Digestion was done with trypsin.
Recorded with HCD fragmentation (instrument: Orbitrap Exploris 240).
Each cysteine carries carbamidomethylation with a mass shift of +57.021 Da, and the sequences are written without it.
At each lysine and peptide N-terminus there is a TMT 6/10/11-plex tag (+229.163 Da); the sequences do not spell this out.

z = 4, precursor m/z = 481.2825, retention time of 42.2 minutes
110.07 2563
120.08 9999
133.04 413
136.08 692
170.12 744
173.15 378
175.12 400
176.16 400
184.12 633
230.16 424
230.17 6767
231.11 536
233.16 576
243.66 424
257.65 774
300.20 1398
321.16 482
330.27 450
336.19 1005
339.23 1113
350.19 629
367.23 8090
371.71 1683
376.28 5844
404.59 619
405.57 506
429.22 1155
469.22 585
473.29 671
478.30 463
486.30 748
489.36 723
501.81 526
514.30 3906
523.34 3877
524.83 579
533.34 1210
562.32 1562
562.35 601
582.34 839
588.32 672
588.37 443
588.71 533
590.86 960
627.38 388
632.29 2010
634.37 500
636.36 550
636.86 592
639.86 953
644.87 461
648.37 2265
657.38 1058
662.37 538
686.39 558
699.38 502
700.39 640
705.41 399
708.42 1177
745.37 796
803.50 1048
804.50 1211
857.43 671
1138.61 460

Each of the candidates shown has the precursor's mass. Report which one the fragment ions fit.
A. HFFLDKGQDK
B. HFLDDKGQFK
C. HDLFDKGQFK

Best fit: B

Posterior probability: 0.99
Peak identities:
imm. F	120.08
b1	367.23
cleaved tag	230.17
y1	376.28
b2	514.30
y2	523.34
imm. H	110.07
y7(2+)	648.37
b4(2+)	371.71
y5(2+)	533.34
y4	708.42
b5(2+)	429.22
a1	339.23
y6(2+)	590.86
y7-NH3(2+)	639.86
y6-NH3(2+)	582.34
b2(2+)	257.65
a2	486.30
internal DDK	588.32
internal DK	473.29
b5	857.43
b8(2+)	700.39
b1(2+)	184.12
b7(2+)+i	636.86
y5-NH3(2+)	524.83
b7(2+)	636.36
b6(3+)	405.57
y3-NH3	634.37
b3	627.38
Probable co-eluting peptide: QFGHIYMYR, 3+, precursor 481.92. Ions: y1 175.12, y3 469.22, b3 562.32, y4 632.29, b4 699.38, y5 745.37